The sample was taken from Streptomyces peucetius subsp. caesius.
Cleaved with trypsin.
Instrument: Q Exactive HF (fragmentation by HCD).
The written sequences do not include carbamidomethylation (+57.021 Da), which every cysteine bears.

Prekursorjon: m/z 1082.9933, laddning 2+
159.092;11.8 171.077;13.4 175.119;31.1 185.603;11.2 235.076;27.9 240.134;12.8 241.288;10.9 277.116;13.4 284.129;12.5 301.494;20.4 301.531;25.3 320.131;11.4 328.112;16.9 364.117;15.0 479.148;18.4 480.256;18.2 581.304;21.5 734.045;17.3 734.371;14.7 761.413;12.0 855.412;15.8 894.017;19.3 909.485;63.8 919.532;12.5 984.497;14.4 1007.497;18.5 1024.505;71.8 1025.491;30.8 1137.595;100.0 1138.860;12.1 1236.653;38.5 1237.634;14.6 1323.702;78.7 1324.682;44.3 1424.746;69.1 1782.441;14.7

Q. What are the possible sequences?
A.
- M[Oxidation]SEDDFTSVLDTNLTGTFR 99%

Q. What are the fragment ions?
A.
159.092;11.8 [none] 171.077;13.4 [b2-CH4SO] 175.119;31.1 [y1] 185.603;11.2 [none] 235.076;27.9 [b2] 240.134;12.8 [none] 241.288;10.9 [none] 277.116;13.4 [none] 284.129;12.5 [none] 301.494;20.4 [none] 301.531;25.3 [none] 320.131;11.4 [none] 328.112;16.9 [none] 364.117;15.0 [b3] 479.148;18.4 [b4] 480.256;18.2 [y4] 581.304;21.5 [y5] 734.045;17.3 [none] 734.371;14.7 [none] 761.413;12.0 [none] 855.412;15.8 [none] 894.017;19.3 [none] 909.485;63.8 [y8] 919.532;12.5 [none] 984.497;14.4 [none] 1007.497;18.5 [y9-NH3] 1024.505;71.8 [y9] 1025.491;30.8 [none] 1137.595;100.0 [y10] 1138.860;12.1 [none] 1236.653;38.5 [y11] 1237.634;14.6 [none] 1323.702;78.7 [y12] 1324.682;44.3 [none] 1424.746;69.1 [y13] 1782.441;14.7 [none]

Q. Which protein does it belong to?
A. 3-oxoacyl-[acyl-carrier-protein] reductase (fabG, A0ABY6I601), residues 92 to 110.

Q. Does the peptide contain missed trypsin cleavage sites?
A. None.

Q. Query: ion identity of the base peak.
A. m/z 1137.595 is identified as y10, representing the last 10 residues (LDTNLTGTFR), charge 1+.